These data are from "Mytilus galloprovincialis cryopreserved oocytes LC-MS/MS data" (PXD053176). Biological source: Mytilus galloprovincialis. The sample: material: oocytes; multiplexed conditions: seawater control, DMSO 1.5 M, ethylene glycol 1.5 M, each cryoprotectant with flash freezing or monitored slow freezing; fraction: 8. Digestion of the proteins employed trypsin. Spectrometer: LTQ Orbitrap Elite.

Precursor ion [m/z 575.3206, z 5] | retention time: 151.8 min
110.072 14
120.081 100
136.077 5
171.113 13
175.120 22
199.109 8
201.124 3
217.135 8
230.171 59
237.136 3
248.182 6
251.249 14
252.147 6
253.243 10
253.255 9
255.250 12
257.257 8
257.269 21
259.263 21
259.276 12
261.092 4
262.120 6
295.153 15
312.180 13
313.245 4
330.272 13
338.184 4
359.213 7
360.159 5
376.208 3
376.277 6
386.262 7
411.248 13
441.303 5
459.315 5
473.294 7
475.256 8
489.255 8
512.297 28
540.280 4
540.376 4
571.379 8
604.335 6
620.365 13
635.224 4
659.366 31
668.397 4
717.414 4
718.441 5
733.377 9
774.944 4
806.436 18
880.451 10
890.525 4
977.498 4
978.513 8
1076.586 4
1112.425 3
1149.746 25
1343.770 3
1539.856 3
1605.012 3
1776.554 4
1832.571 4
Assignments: imm H (110.072); imm F (120.081); a2 (171.113); y1 (175.120); b2 (199.109); int(TV) (201.124); whole tag (230.171); int(VH) (237.136); int(ME) (261.092); int(FN) (262.120); y2-NH3 (295.153); y2 (312.180); int(TVH) (338.184); int(PFD) (360.159); y3 (411.248); int(K[TMT6plex]T-H2O) (441.303); int(K[TMT6plex]T) (459.315); int(DK[TMT6plex]) (473.294); b6++ (475.256); y4 (512.297); int(NVK[TMT6plex]) (571.379); int(DK[TMT6plex]M) (604.335); int(FDK[TMT6plex]) (620.365); y5 (659.366); y9++ (668.397); int(PFDK[TMT6plex]) (717.414); int(DK[TMT6plex]ME) (733.377); y11++ (774.944); y6 (806.436); int(PFDK[TMT6plex]ME) (977.498); y8 (978.513)
Candidate peptides:
#1 TPFDK[TMT6plex]MEVFNVK[TMT6plex]TAFFTVHR - 99%
PTMs: a TMT 6/10/11-plex tag on K5 and a TMT 6/10/11-plex tag on K12
Matched intensity: 63%
Cleavages seen: 11 of 19
From protein: Vitellogenin domain-containing protein (MGAL_10B076141, A0A8B6HLJ4)
Residues: 895-914
Species: Mytilus galloprovincialis